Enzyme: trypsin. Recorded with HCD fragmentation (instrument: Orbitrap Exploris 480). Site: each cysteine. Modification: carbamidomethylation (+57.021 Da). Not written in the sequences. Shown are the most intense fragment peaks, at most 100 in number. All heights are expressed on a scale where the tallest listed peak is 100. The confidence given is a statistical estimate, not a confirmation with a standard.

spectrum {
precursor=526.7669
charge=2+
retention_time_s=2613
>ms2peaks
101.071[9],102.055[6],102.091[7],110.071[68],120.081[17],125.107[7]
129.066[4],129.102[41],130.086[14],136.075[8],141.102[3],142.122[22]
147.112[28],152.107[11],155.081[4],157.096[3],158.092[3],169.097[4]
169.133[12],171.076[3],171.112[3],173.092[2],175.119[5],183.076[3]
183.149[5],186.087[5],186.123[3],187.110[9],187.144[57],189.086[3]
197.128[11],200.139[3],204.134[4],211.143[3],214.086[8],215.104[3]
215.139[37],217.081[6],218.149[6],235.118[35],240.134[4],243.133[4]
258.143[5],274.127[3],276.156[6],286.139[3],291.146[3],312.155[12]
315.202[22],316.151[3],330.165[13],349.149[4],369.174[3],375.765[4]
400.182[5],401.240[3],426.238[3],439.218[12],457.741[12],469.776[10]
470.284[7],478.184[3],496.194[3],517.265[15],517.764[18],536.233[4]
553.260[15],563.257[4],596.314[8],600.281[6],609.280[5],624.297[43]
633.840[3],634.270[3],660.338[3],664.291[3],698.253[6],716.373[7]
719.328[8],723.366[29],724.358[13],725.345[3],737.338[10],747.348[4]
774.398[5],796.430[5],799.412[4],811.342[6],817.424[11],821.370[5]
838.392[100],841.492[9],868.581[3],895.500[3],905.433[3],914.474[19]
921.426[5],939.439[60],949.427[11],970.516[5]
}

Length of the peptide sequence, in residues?
It has 9 residues.

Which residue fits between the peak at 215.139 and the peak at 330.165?
The residue matching the gap of 115.026 is aspartate (D), residue mass 115.027.

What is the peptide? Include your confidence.
LTDVANYEK
Certainty: firm, 99%

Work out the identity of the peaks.
* 102.055 = Imm-E
* 129.102 = y(1)-H2O
* 130.086 = y(1)-NH3
* 136.075 = Imm-Y
* 147.112 = y(1)
* 158.092 = internal-AN-CO
* 171.112 = internal-VA
* 186.087 = internal-AN
* 187.144 = a(2)
* 189.086 = internal-TD-CO
* 197.128 = b(2)-H2O
* 215.104 = internal-DV
* 215.139 = b(2)
* 217.081 = internal-TD
* 258.143 = y(2)-H2O
* 276.156 = y(2)
* 286.139 = internal-DVA
* 312.155 = b(3)-H2O
* 316.151 = internal-TDV
* 330.165 = b(3)
* 349.149 = internal-ANY
* 400.182 = internal-DVAN
* 439.218 = y(3)
* 517.764 = precursor-H2O 2+
* 536.233 = y(4)-NH3
* 553.260 = y(4)
* 624.297 = y(5)
* 723.366 = y(6)
* 821.370 = y(7)-NH3
* 838.392 = y(7)
* 921.426 = y(8)-H2O
* 939.439 = y(8)

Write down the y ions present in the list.
y1, y2, y3, y4, y5, y6, y7 and y8.

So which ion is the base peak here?
m/z 838.392 represents y(7), namely the last 7 residues (DVANYEK), charge 1+.